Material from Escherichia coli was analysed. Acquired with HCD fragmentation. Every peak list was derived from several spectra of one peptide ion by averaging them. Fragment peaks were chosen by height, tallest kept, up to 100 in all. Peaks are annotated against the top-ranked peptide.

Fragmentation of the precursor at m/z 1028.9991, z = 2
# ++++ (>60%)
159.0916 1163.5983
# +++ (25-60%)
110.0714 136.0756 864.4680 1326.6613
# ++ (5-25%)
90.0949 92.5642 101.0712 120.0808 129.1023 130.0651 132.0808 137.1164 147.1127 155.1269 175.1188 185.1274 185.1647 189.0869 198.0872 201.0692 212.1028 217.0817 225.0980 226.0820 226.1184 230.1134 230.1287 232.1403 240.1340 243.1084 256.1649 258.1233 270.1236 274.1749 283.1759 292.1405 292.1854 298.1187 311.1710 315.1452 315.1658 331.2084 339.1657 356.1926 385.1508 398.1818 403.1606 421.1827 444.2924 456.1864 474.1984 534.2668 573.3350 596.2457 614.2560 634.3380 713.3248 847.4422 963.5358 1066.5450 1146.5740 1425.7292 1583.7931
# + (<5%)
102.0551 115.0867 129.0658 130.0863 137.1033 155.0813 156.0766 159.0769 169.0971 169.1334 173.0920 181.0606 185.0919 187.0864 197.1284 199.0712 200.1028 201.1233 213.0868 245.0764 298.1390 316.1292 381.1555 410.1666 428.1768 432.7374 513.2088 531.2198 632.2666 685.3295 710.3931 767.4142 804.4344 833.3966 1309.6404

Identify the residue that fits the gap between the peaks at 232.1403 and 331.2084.
Gap 99.0681: valine (V), residue mass 99.0684.

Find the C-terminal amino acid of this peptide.
Arginine [R].

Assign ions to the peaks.
int. AG-CO 101.0712 | imm E 102.0551 | imm H 110.0714 | int. AG 129.0658 | imm Y 136.0756 | int. PG 155.0813 | int. GT 159.0769 | imm W 159.0916 | int. VP-CO 169.1334 | y1 175.1188 | a2 189.0869 | int. VP 197.1284 | b2-H2O 199.0712 | int. PC 201.0692 | int. TV 201.1233 | int. AGT-H2O 212.1028 | b2 217.0817 | int. AGT 230.1134 | int. WA-CO 230.1287 | y2 232.1403 | int. WA 258.1233 | int. PGH 292.1405 | int. EW-H2O 298.1187 | int. WAG 315.1452 | int. EW 316.1292 | y3 331.2084 | b3-H2O 385.1508 | b3 403.1606 | int. PGHE 421.1827 | y4 444.2924 | b4-H2O 456.1864 | b4 474.1984 | b5-H2O 513.2088 | b5 531.2198 | int. PGHEI 534.2668 | y5 573.3350 | b6-H2O 614.2560 | b6 632.2666 | y6 710.3931 | b7-H2O 713.3248 | y7 767.4142 | y8-NH3 847.4422 | y8 864.4680 | y9 963.5358 | y10 1066.5450 | y11-NH3 1146.5740 | y11 1163.5983 | y12-NH3 1309.6404 | y12 1326.6613 | y13 1425.7292 | y15 1583.7931

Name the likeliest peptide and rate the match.
SEWAGTVYPCVPGHEIVGR
Conf.: very strong

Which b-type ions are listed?
b2, b3, b4, b5 and b6.

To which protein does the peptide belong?
Aldehyde reductase YahK (yahK, P75691), residues 49 to 67.

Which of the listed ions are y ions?
y1, y2, y3, y4, y5, y6, y7, y8, y9, y10, y11, y12, y13 and y15.

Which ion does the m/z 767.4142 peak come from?
m/z 767.4142 = y7; the last 7 residues (GHEIVGR), charge 1+.